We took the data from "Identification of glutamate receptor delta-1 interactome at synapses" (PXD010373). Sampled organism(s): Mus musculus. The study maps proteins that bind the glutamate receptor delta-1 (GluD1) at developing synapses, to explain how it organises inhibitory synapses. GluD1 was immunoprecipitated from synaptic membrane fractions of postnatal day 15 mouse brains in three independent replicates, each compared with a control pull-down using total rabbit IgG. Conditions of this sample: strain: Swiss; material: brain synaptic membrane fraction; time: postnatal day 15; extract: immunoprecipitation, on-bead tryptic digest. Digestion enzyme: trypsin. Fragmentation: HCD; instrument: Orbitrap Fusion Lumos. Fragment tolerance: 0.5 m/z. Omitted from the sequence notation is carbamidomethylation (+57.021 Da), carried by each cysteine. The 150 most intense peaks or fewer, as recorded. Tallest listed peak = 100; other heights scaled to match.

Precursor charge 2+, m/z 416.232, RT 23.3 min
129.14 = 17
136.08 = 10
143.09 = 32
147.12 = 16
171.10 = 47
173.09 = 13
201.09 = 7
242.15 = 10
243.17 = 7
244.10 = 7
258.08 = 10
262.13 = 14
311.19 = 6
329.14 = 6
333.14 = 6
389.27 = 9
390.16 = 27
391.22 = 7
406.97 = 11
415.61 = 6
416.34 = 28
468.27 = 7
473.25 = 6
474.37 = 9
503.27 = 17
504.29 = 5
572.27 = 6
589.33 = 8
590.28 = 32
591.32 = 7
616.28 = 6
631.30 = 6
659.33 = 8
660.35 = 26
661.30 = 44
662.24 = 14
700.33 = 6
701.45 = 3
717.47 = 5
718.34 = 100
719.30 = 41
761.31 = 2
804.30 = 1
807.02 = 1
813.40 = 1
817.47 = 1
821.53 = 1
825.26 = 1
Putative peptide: LGASLGADK
Confidence: 99%
Also possible: none
Formula: C35H62N10O13 | Matched intensity: 73% | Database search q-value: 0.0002 | Protein match: Microtubule-associated serine/threonine-protein kinase 1 (Mast1, Q9R1L5) | Neutral mass: 830.449 Da
Annotated peaks: y1-H2O = 129.14, a2 = 143.09, y1 = 147.12, b2 = 171.10, b3 = 242.15, y2-H2O = 244.10, y2 = 262.13, b4-H2O = 311.19, b4 = 329.14, y3 = 333.14, y4 = 390.16, y4 isotope = 391.22, precursor-H2O++ = 406.97, y5 = 503.27, y5 isotope = 504.29, y6-H2O = 572.27, y6 = 590.28, y6 isotope = 591.32, y7 = 661.30, y7 isotope = 662.24, y8-H2O = 700.33, y8-H2O isotope = 701.45, y8 = 718.34, y8 isotope = 719.30